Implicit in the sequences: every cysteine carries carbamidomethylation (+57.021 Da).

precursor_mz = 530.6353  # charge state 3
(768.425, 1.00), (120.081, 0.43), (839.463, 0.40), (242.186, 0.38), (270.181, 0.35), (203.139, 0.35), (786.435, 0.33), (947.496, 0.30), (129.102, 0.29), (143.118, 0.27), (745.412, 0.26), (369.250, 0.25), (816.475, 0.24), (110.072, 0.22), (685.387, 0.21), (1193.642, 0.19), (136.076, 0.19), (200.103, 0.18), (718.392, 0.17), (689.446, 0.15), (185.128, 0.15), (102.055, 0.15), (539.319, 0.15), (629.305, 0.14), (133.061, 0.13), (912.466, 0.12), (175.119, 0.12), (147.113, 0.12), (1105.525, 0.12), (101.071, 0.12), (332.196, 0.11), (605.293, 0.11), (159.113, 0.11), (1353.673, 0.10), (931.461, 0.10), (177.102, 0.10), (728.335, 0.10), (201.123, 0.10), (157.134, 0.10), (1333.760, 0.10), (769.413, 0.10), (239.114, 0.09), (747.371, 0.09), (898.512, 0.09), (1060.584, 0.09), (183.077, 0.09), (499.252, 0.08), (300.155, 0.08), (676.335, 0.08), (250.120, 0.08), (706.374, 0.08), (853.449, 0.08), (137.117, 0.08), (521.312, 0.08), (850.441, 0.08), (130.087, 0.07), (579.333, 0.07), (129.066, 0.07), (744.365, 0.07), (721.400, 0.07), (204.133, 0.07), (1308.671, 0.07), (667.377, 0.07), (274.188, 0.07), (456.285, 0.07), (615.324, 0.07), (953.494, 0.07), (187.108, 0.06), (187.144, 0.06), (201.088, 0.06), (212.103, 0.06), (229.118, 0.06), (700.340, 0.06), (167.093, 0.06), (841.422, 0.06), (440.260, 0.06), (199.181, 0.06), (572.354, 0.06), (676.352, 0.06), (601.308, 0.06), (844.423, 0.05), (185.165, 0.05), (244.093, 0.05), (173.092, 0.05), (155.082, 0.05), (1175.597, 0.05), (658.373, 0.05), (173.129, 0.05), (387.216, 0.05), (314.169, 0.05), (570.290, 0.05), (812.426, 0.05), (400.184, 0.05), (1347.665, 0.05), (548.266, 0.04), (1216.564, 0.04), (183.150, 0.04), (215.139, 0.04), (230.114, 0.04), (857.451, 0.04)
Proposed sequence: K[+8.0142]LLANANLEEVTMK[+8.0142], unlikely, 25%; none of these, likely, 75%
Assigned peaks: 387.22 [y3 +TMK[+8.0142]]; 615.32 [y5 +EV]; 744.37 [y6 +E]; 857.45 [y7 +L]; 718.39 [b13^2+]; 137.12 [y1-18]; 953.49 [y8-18]; 605.29 [y11-18^2+]; 102.06 [imm. E]

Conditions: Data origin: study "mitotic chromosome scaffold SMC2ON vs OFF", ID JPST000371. The material is from Gallus gallus. The study compares the protein composition of mitotic chromosome scaffolds from chicken cells with the condensin subunit SMC2 switched on or off. It uses SILAC labelling so that both conditions are mixed and quantified within the same runs. Experimental condition: material: mitotic chromosome scaffold; silac mix: SMC2 on versus SMC2 off. The digesting enzyme was trypsin. Instrument = LTQ Orbitrap Velos.